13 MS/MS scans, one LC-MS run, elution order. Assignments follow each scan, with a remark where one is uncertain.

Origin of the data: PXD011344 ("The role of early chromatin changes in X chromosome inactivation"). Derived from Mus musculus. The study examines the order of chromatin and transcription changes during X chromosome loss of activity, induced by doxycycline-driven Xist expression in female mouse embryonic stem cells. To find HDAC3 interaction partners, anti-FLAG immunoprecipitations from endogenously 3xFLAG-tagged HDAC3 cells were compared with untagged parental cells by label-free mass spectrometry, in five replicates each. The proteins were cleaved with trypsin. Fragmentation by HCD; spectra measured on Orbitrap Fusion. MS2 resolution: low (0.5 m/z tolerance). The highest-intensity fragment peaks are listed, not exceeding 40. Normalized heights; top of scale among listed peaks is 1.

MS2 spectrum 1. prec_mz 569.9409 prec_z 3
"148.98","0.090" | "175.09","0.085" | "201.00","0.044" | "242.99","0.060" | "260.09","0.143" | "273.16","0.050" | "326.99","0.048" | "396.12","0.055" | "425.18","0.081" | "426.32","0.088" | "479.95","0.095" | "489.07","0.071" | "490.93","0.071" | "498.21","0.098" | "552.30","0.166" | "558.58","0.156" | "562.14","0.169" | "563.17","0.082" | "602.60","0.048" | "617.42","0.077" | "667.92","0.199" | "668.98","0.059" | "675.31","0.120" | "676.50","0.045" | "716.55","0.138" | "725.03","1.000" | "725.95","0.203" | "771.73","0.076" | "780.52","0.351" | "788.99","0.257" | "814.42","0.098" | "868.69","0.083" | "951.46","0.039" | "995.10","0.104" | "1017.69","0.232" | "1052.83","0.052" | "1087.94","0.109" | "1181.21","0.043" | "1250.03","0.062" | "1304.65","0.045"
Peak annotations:
mz,ion
175.09,y1
675.31,y6
617.42,y11^2
667.92,y12^2
725.03,y13^2
788.99,y14^2
260.09,b2
602.60,b11^2
273.16,y2-NH3
242.99,b2-NH3
562.14,y5 or b5
676.50,y6 13C
ID: MQNTSTRDVIGSQDR
Confidence: 0.99
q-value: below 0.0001
Species: Mus musculus
Order taken from the database: S5-V9, I10-G11, S12-D14

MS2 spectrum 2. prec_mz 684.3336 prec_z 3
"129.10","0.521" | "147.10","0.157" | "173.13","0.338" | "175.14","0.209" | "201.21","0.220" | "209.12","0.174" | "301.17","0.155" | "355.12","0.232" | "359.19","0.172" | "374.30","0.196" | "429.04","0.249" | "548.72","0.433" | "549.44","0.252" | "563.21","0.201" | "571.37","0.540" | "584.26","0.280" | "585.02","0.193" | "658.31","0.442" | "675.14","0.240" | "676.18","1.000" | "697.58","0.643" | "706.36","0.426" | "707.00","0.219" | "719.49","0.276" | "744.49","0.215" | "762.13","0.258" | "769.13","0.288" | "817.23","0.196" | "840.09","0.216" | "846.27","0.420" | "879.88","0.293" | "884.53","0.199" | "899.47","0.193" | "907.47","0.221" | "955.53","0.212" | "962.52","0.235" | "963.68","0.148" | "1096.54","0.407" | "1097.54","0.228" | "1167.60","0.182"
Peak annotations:
mz,ion
175.14,y1
374.30,y3
769.13,y6
1096.54,y9
548.72,y9^2
1167.60,y10
584.26,y10^2
697.58,y12^2
840.09,y15^2
658.31,b6
884.53,b8
955.53,b9
706.36,b13^2
355.12,b3-H2O
1097.54,y9 13C
ID: KMLAVDPEAPTEEEHAQR
Confidence: 0.90
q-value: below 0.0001
Species: Mus musculus
Order taken from the database: K1-L3, A4-D6, P7-E8, P10-E12, E14-H15, A16-Q17

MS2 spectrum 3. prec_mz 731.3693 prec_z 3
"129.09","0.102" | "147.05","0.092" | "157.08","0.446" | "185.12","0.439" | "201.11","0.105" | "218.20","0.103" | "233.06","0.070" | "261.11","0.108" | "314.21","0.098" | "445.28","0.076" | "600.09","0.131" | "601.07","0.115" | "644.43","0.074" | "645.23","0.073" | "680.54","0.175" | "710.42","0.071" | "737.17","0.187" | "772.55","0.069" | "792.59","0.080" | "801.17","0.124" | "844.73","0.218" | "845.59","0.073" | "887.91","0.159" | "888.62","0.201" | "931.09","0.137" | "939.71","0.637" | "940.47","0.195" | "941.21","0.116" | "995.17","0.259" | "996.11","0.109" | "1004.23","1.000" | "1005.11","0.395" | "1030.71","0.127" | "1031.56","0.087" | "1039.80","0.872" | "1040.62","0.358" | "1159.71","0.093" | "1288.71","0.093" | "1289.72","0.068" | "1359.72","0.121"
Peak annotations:
mz,ion
1288.71,b11
1359.72,b12
680.54,b12^2
157.08,y1-H2O
314.21,y2-NH3
644.43,y5-H2O
201.11,b2-H2O
1289.72,b11 13C
ID: DCPVKPHRVQQAGNMEARR
Confidence: 0.60
Alternative assignments: something unlisted, probability 0.40

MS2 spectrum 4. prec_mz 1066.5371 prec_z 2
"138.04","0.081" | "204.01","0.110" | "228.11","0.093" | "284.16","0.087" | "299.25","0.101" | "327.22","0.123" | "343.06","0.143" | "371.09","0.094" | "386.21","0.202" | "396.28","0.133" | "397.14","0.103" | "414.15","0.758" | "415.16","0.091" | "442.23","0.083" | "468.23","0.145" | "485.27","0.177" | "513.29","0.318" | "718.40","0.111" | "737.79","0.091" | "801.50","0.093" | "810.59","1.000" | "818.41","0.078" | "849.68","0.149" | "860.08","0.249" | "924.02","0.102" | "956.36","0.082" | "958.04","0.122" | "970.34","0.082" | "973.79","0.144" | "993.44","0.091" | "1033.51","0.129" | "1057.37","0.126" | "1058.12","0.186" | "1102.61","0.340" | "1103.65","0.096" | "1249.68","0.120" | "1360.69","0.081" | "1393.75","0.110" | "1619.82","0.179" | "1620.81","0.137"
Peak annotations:
mz,ion
1102.61,y9
1249.68,y10
1393.75,y12
1619.82,y14
810.59,y14^2
860.08,y15^2
924.02,y17^2
973.79,y18^2
343.06,b4
414.15,b5
513.29,b6
801.50,y14-H2O^2
396.28,b5-H2O
386.21,a5
485.27,a6
1057.37,parent-H2O^2
415.16,b5 13C
1103.65,y9 13C
1620.81,y14 13C
ID: ADVGAVPEGSFPSTYKEHLK
Confidence: 0.99
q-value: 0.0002
Species: Mus musculus
Order taken from the database: A1-D2, P7-E8, G9-S10, P12-K20

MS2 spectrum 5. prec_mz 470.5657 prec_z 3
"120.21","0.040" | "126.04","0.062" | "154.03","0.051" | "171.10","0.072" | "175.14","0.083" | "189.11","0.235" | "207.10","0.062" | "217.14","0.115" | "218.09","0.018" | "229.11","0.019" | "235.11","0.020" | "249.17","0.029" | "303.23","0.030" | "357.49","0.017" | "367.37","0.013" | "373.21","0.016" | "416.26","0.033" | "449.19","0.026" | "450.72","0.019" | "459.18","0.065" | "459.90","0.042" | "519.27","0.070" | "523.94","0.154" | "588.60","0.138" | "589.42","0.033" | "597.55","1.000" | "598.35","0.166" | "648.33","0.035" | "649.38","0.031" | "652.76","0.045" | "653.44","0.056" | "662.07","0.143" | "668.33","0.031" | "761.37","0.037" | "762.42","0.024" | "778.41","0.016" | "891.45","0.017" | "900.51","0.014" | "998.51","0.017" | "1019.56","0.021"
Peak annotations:
mz,ion
175.14,y1
303.23,y2
416.26,y3
519.27,y4
648.33,y5
761.37,y6
459.18,y7^2
523.94,y8^2
597.55,y9^2
662.07,y10^2
217.14,b2
762.42,b6
891.45,b7
588.60,y9-H2O^2
189.11,a2
120.21,imm F
ID: SEFERLECLQR
Confidence: 0.99
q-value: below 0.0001
Species: Mus musculus
Order taken from the database: none

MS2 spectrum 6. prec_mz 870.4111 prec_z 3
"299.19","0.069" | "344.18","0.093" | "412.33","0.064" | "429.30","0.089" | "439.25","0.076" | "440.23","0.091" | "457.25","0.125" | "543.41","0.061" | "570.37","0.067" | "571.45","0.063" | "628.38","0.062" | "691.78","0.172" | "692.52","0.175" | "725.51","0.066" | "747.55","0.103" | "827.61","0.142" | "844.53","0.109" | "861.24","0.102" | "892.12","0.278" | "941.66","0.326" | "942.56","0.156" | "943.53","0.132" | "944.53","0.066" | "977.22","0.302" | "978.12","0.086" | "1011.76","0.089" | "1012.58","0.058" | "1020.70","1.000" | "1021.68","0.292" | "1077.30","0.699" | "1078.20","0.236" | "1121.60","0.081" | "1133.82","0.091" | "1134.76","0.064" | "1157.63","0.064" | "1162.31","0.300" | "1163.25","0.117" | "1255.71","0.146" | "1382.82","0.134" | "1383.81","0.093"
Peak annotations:
mz,ion
747.55,y6
1121.60,y10
892.12,y16^2
941.66,y17^2
628.38,y17^3
977.22,y18^2
1020.70,y19^2
1077.30,y20^2
1133.82,y21^2
1162.31,y22^2
344.18,b4
457.25,b5
570.37,b6
1157.63,b12
1011.76,y19-H2O^2
439.25,b5-H2O
440.23,b5-NH3
429.30,a5
827.61,b9 or y15^2
ID: ASQGLISAVENSESDSSEAKEEVSR
Confidence: 0.90
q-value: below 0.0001
Species: Mus musculus
Order taken from the database: A1-Q3, E10-S12, E13-D15, S16-A19, K20-R25

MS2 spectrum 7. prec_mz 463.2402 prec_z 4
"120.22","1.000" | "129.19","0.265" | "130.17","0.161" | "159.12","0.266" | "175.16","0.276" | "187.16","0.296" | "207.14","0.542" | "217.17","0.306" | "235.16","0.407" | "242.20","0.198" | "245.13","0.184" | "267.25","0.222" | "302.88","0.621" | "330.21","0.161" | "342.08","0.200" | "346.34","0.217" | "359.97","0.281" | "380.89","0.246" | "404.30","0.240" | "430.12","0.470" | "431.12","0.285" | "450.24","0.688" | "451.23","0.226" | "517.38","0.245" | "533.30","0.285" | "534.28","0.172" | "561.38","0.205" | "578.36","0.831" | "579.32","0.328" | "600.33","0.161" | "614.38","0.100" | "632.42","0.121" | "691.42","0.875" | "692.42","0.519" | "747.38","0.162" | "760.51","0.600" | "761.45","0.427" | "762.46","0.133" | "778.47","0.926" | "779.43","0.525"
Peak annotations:
mz,ion
404.30,y3
517.38,y4
760.51,y6
380.89,y6^2
533.30,b4
267.25,b4^2
632.42,b5
747.38,b6
129.19,y1-H2O
245.13,b2-NH3
614.38,b5-H2O
120.22,imm F
159.12,imm W
ID: FNRDVDETIGWIKEK
Confidence: 0.99
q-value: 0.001
Species: Mus musculus
Order taken from the database: F1-D4, E7-I9, G10-W11, K13-K15

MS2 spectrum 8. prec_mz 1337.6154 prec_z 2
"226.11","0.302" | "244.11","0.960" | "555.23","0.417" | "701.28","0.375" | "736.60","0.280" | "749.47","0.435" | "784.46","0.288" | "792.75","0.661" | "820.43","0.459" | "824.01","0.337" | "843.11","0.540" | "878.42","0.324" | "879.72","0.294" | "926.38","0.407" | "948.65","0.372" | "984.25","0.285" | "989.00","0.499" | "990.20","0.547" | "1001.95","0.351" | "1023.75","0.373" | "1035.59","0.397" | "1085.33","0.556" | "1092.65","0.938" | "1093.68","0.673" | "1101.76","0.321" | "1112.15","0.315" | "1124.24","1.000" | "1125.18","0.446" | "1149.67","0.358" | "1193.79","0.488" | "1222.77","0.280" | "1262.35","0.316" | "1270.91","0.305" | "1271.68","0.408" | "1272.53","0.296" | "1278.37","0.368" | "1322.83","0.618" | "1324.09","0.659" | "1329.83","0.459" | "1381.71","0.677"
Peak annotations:
mz,ion
244.11,y2
749.47,y6
820.43,y7
948.65,y8
1035.59,y9
1149.67,y10
1278.37,y11
701.28,b6
226.11,y2-H2O
555.23,b5-H2O
926.38,b8-NH3
ID: ELDSQQQNGPIDAENSQAQETFPK
Confidence: 0.90
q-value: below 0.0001
Species: Mus musculus
Order taken from the database: E1-Q6, Q7-A13, Q19-F22, P23-K24

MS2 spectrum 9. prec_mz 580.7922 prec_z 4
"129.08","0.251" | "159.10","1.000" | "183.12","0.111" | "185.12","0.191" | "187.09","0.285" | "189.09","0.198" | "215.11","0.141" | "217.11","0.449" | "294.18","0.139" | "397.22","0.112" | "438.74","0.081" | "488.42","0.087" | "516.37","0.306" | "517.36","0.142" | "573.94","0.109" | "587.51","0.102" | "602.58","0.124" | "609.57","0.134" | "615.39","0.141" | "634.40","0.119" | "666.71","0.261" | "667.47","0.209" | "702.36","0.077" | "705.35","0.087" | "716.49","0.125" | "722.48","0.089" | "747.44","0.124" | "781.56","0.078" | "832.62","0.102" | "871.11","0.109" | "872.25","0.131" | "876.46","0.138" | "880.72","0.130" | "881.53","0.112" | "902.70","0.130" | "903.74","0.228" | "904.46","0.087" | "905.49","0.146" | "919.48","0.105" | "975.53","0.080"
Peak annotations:
mz,ion
747.44,y6
905.49,y8
573.94,y10^2
609.57,y11^2
666.71,y12^2
716.49,y13^2
832.62,y15^2
615.39,y5-H2O
ID: QVQSLTCEVDALKGTNESLER
Confidence: 0.90
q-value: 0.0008
Species: Mus musculus
Order taken from the database: Q1-T6, C7-E8, L12-K13, G14-T15, N16-R21

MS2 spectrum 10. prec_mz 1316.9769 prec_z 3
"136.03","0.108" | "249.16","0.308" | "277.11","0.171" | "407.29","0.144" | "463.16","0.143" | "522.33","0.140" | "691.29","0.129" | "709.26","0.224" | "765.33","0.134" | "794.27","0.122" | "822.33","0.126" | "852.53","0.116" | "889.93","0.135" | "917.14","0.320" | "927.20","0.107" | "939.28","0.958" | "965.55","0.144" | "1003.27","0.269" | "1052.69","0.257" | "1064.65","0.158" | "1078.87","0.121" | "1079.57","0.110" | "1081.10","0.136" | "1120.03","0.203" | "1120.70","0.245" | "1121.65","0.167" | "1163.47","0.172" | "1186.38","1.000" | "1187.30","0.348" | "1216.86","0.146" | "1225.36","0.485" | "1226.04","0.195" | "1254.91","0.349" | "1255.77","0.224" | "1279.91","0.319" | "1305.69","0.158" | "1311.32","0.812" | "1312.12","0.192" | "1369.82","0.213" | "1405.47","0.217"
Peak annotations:
mz,ion
407.29,y3
522.33,y4
765.33,y6
852.53,y7
965.55,y8
1064.65,y9
917.14,y16^2
1003.27,y18^2
1052.69,y19^2
1186.38,y22^2
1254.91,y23^2
1081.10,y30^3
1225.36,y34^3
277.11,b2
463.16,b4
709.26,b6
822.33,b7
691.29,b6-H2O
249.16,a2
794.27,a7
136.03,imm Y
ID: IYGEMDIMSTATQHPAVVGDSVSETQHVLSKDDFLK
Confidence: 0.90
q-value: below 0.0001
Species: Mus musculus
Order taken from the database: I1-Y2, G3-E4, M5-D6, M8-Q13, P15-V17, G19-D20, S21-H27, K31-D32, F34-K36

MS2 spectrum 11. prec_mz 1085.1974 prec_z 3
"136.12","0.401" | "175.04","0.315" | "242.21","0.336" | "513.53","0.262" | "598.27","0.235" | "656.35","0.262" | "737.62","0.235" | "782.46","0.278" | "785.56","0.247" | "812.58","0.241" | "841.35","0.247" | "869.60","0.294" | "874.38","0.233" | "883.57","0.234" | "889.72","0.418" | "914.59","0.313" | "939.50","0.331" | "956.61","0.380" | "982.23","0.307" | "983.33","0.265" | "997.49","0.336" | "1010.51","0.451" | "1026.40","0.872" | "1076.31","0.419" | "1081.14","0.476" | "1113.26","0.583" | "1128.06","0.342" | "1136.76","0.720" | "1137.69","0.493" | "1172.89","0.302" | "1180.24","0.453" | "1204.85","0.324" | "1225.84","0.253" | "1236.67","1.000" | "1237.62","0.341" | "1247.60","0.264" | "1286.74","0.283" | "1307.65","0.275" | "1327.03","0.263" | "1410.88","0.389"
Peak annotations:
mz,ion
598.27,y5
1026.40,y9
1236.67,y11
1307.65,y12
1180.24,y22^2
242.21,b3
782.46,b8
1247.60,b13-NH3
1136.76,y21^2 or b12
136.12,imm Y
1237.62,y11 13C
ID: LAGLEQAVLSPGQNSGNYFAPIPSEDHAENK
Confidence: 0.90
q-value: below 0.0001
Species: Mus musculus
Order taken from the database: L1-G3, L4-V8, S10-F19, P21-I22, P23-D26, H27-K31

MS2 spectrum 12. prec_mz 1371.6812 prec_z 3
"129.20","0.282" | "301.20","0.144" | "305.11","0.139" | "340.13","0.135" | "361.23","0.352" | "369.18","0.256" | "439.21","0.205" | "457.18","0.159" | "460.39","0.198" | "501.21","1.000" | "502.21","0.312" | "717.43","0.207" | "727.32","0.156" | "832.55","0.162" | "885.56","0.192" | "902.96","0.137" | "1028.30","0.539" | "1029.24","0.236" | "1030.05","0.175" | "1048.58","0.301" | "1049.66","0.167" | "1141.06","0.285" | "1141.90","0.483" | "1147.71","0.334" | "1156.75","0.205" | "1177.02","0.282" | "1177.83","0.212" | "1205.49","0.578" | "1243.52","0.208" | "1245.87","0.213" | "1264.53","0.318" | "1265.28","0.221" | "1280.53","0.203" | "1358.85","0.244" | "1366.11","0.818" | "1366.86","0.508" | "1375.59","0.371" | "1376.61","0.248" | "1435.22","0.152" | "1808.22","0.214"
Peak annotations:
mz,ion
361.23,y3
460.39,y4
717.43,y7
832.55,y8
1048.58,y10
1147.71,y11
1375.59,y13
1028.30,y19^2
1141.06,y21^2
1177.02,y22^2
129.20,b3^2
501.21,b5
727.32,b7
885.56,b9
1243.52,b12
369.18,b4-NH3
502.21,b5 13C
1049.66,y10 13C
1376.61,y13 13C
ID: GKAEDPEGTTEQETGGSSAPEPLEVIKEVVSEDGTVVTIK
Confidence: 0.90
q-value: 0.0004
Species: Mus musculus
Order taken from the database: G1-A3, E4-D5, P6-E7, G8-T9, T10-Q12, E13-S18, P20-E21, P22-K27, E28-V29, S31-E32, G34-V36, T38-K40

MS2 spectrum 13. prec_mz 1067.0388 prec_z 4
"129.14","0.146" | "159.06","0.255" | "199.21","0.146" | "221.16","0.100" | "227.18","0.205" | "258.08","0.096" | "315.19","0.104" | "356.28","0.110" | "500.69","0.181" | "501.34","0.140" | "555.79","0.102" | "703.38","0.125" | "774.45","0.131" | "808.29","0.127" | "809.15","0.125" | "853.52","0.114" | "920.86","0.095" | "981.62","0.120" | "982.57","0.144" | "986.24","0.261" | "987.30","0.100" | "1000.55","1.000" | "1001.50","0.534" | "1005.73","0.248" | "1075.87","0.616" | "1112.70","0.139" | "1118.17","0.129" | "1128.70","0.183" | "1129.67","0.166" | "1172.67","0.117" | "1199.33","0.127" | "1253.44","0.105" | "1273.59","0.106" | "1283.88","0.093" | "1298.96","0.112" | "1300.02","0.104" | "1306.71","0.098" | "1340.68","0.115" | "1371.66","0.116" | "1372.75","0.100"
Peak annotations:
mz,ion
703.38,y7
774.45,y8
1000.55,y10
500.69,y10^2
1128.70,y11
1371.66,y13
227.18,b2
356.28,b3
853.52,b8
986.24,b18^2
1283.88,b24^2
982.57,y10-H2O
199.21,a2
159.06,imm W
1001.50,y10 13C
1372.75,y13 13C
ID: LLEPCSPIPILTDAHELQPQAEGIQEAGWQPEAGTEALGR
Confidence: 0.90
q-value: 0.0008
Species: Mus musculus
Order taken from the database: P4-I8, P9-Q18, P19-I24, Q25-A27, G28-W29, P31-E32, G34-R40